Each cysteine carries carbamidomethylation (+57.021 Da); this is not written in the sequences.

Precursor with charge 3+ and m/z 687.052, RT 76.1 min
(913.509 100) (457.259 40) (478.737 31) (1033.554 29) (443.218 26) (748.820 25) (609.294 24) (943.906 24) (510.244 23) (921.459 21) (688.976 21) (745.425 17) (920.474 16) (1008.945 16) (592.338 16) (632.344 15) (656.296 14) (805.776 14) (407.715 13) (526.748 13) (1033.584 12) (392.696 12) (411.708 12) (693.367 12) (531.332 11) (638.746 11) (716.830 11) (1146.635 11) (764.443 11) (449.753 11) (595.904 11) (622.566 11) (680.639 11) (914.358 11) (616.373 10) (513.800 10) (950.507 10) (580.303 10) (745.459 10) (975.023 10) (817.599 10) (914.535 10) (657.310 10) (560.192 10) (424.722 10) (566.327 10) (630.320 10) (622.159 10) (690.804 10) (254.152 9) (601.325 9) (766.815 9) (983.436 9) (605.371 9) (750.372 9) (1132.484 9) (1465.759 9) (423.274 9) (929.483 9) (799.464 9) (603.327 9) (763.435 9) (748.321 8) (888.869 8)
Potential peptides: {"KYLTDEGLIIPAINTELR": "90%"}
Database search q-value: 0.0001
Observed mass: 2058.134 Da
Stretches of unproven order: K1-E6, G7-L8, P11-A12, N14-R18
Labelled peaks:
457.26	y8++
513.80	y9++
632.34	y5+
745.43	y6+
750.37	b6+
913.51	y8+
920.47	b8+
1033.55	b9+
1146.64	b10+

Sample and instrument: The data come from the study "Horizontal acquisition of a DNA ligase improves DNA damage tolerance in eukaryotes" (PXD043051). The origin of the sample is Adineta vaga. Experimental condition: material: whole animal soluble protein extract. The digestion used trypsin. Recorded on timsTOF Pro.